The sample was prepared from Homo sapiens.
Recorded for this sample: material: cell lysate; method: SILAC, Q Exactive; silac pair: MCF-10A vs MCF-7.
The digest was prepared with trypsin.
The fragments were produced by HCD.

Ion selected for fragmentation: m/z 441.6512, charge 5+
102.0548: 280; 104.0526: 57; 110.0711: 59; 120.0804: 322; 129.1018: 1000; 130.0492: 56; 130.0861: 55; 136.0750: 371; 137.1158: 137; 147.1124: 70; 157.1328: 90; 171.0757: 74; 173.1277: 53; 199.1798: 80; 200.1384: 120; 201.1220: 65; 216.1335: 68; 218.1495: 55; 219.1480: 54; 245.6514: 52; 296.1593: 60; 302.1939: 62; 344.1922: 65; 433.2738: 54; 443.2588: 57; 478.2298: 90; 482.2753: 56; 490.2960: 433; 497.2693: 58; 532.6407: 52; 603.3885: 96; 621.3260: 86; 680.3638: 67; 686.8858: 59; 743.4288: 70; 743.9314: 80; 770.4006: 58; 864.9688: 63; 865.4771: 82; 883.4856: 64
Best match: LAKYN(deam)QLLRIEEELGSKAK, probability 75%; or LAKYNQ(deam)LLRIEEELGSKAK, probability 20%
These differ only in where the modification sits.
Species: Homo sapiens
Ion assignments (top candidate):
imm. E 102.0548
y1-H2O+ 129.1018
y1-NH3+ 130.0861
imm. Y 136.0750
y1+ 147.1124
a2+ 157.1328
y2-H2O+ 200.1384
y2-NH3+ 201.1220
y2+ 218.1495
y5++ 245.6514
b5++ 296.1593
y6++ 302.1939
int(GSKA) 344.1922
y4+ 433.2738
int(AKYN(deam)) 478.2298
y5+ 490.2960
y6+ 603.3885
y12++ 686.8858
y13++ 743.4288
y13++ 13C 743.9314
y15++ 864.9688
y15++ 13C 865.4771